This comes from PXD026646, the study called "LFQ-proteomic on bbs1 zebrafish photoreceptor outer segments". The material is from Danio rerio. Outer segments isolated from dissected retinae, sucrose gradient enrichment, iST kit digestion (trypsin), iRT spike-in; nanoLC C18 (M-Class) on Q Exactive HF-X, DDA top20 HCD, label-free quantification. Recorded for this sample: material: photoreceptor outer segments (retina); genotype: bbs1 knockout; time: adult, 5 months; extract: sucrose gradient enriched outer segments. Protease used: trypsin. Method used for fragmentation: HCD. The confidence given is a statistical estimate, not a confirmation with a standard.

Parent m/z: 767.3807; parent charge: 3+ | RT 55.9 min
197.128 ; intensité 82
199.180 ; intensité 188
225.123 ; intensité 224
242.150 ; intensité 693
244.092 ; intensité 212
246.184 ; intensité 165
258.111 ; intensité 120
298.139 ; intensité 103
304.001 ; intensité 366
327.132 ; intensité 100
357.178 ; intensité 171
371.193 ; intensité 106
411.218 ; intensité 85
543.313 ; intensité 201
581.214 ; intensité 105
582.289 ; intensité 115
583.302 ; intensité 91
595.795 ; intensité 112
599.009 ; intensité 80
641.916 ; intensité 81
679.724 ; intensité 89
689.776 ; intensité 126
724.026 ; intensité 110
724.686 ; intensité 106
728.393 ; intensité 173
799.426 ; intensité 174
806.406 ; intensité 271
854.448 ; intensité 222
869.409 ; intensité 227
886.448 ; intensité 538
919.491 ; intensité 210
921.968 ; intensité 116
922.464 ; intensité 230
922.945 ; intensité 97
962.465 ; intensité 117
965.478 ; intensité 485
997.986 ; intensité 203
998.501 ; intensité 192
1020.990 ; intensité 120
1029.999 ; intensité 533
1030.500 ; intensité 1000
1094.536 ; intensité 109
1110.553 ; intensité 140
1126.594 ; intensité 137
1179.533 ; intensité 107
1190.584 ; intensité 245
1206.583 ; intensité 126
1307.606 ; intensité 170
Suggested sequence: LQESAPNRVDPFM[+15.9949]ANAPAEVK
Match confidence: fairly high
PTMs: oxidation on M13
Molecular formula: C99H158N28O33S
Calculated monoisotopic mass: 2299.1267 Da
Error: -2.8 ppm
Bonds covered: 9 of 20
From protein: Translationally-controlled tumor protein homolog (tpt1, Q9DGK4)
Assignments:
* 246.184 = y2 +VK
* 543.313 = y5 +PAE
* 728.393 = y7 +NA
* 799.426 = y8 +A
* 1190.584 = y11 +PFM[+15.9949]
* 595.795 = y11++
* 886.448 = y16++
* 921.968 = y17++ +A
* 965.478 = y18++ +S
* 1029.999 = y19++ +E
* 242.150 = b2 +LQ
* 371.193 = b3 +E
* 1110.553 = b10
* 1126.594 = y11-CH4SO
* 854.448 = y16-CH4SO++
* 1020.990 = y19-H2O++
* 225.123 = b2-NH3
* 258.111 = int. QE
* 298.139 = int. PAE
* 922.464 = y17++ iso1
* 1030.500 = y19++ iso1